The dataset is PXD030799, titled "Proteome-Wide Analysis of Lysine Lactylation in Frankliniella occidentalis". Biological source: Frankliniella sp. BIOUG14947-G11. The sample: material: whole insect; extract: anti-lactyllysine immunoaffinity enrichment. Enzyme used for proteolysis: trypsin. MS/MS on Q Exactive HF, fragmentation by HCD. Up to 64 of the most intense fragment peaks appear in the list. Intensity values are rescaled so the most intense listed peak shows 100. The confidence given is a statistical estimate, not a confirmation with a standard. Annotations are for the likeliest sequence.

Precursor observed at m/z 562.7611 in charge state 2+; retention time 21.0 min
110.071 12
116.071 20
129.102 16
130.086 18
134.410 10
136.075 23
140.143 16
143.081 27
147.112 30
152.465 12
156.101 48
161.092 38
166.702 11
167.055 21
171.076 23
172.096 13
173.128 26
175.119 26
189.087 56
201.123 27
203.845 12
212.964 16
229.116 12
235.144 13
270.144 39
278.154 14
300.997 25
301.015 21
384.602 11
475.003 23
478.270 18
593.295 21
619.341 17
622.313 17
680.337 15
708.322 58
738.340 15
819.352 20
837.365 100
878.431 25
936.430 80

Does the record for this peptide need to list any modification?
Yes, specifically lactylation on K7.

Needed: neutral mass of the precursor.
1123.508 Da, which is the difference m/z − 1.00728 multiplied by 2.

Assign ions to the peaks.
{"147.11": "y1", "278.15": "y2", "478.27": "y3", "593.30": "y4", "708.32": "y5", "837.37": "y6", "936.43": "y7", "189.09": "b2", "129.10": "y1-H2O", "130.09": "y1-NH3", "819.35": "y6-H2O", "171.08": "b2-H2O", "270.14": "b3-H2O", "161.09": "a2", "173.13": "TV-CO internal", "201.12": "TV internal", "229.12": "VE internal"}

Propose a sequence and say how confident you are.
STVEDDK(lac)MK (prob. 90%)

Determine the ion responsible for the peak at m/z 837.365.
m/z 837.365, ion y6, the last 6 residues (EDDKMK), charge 1+.